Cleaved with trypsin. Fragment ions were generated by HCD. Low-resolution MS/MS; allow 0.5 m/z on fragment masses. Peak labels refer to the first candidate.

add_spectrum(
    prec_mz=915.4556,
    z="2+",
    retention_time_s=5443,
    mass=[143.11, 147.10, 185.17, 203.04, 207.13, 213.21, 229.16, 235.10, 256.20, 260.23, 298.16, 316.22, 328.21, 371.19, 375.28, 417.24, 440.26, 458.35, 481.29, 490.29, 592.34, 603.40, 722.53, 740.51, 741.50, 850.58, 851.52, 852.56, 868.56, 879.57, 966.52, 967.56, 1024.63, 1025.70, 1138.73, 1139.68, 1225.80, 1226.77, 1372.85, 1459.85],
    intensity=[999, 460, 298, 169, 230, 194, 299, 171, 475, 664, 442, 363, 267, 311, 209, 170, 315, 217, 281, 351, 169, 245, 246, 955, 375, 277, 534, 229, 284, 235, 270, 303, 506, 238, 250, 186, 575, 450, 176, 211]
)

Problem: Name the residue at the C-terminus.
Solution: K, lysine.

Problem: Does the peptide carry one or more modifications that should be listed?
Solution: Yes, it bears carbamylation on the N-terminus.

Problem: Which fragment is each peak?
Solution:
b1	143.11
y1	147.10
b2	256.20
y2	260.23
b3	371.19
y3	375.28
b4-H2O	440.26
b4	458.35
y4	490.29
y5	603.40
y6	740.51
y6 isotope	741.50
y7	868.56
y8	967.56
y9	1024.63
y9 isotope	1025.70
y10	1138.73
y10 isotope	1139.68
y11	1225.80
y11 isotope	1226.77
y12	1372.85
y13	1459.85

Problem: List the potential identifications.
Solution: [Carbamyl]-VLDSFSNGVQHLDDLK 90%